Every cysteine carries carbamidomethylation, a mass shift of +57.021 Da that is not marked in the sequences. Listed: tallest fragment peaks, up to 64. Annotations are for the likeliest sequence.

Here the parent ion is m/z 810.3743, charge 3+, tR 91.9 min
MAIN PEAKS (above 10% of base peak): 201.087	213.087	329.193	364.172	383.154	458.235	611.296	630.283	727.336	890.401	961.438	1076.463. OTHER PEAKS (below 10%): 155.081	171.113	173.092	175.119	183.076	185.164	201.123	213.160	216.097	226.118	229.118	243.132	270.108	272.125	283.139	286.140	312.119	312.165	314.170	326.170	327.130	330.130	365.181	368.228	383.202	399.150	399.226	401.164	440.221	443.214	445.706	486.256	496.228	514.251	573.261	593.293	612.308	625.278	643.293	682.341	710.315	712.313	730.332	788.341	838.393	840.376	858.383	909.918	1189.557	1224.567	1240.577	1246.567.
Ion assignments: 175.12 -> y1, 329.19 -> y3, 458.24 -> y4, 573.26 -> y5, 630.28 -> y6, 727.34 -> y7, 364.17 -> y7++, 890.40 -> y8, 445.71 -> y8++, 961.44 -> y9, 1076.46 -> y10, 1189.56 -> y11, 1246.57 -> y12, 201.09 -> b2, 330.13 -> b3, 401.16 -> b4, 514.25 -> b5, 643.29 -> b6, 730.33 -> b7, 858.38 -> b8, 1240.58 -> b12, 312.17 -> y3-NH3, 440.22 -> y4-H2O, 710.32 -> y7-NH3, 183.08 -> b2-H2O, 312.12 -> b3-H2O, 383.15 -> b4-H2O, 625.28 -> b6-H2O, 712.31 -> b7-H2O, 840.38 -> b8-H2O, 173.09 -> a2, 486.26 -> a5, 155.08 -> int(PG), 171.11 -> int(LG), 201.12 -> int(DL-CO), 213.09 -> int(PD), 216.10 -> int(SQ), 226.12 -> int(QP), 229.12 -> int(DL), 243.13 -> int(LE), 270.11 -> int(PGD), 272.13 -> int(AEA), 286.14 -> int(DLG), 314.17 -> int(EAL), 326.17 -> int(PDL), 399.15 -> int(PGDE), 399.23 -> int(DLGL), 443.21 -> int(EALE)
Candidate peptides:
- EAEALESQPDLGLDAYPGDEPGR [0.99]
Elemental formula: C103H157N27O41; Monoisotopic mass: 2428.1030 Da; Explained intensity: 86%; Backbone bonds with an ion: 18 of 22; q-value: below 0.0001; Taxon: Ruegeria pomeroyi

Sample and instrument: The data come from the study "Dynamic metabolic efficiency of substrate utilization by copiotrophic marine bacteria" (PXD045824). Organisms in this study: Alteromonas macleodii and Ruegeria pomeroyi DSS-3. Recorded for this sample: strain: DSS-3; material: cells; medium: glucose + acetate. The protein sample was treated with trypsin for digestion. The mass spectrometer used for acquisition was Orbitrap Fusion.